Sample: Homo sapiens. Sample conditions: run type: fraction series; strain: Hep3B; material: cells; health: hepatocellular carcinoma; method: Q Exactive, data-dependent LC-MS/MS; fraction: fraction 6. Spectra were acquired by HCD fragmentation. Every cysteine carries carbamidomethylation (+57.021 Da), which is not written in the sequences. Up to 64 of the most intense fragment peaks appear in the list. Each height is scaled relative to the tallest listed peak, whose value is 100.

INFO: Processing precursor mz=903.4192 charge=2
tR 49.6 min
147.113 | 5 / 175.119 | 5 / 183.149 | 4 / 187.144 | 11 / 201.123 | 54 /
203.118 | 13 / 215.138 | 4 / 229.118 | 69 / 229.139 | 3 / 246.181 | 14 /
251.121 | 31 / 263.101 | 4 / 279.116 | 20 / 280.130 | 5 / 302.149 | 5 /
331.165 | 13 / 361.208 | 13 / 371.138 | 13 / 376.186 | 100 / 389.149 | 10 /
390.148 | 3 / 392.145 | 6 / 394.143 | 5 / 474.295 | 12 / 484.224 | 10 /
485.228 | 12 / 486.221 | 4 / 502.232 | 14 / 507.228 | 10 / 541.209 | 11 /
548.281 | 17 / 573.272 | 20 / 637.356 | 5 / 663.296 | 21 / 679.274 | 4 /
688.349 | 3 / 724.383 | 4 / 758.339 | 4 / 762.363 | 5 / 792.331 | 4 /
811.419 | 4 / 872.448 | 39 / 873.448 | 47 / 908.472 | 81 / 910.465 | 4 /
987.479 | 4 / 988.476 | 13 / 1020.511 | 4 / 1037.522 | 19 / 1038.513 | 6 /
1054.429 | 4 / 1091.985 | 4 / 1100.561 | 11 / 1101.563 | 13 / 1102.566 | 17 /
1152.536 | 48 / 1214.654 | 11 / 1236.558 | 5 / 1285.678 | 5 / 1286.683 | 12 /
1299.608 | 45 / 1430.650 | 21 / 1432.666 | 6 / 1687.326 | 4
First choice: DIFMFDEPSSYLDVK 99%
Modifications: none | Molecular formula: C83H120N16O27S | Monoisotopic mass: 1804.8230 Da | Explained intensity: 60% | Protein's organism: Homo sapiens | Order not fixed by the main ion series: D1-I2
Peak annotations:
mz,ion
147.113,y1
201.123,a2
229.118,b2
246.181,y2
251.121,internal FM-CO
263.101,internal FD
279.116,internal FM
361.208,y3
376.186,b3
392.145,internal FDE
394.143,internal MFD
474.295,y4
507.228,b4
541.209,internal FMFD
637.356,y5
663.296,internal PSSYLD
724.383,y6
811.419,y7
908.472,y8
1037.522,y9
1152.536,y10
1299.608,y11
1430.650,y12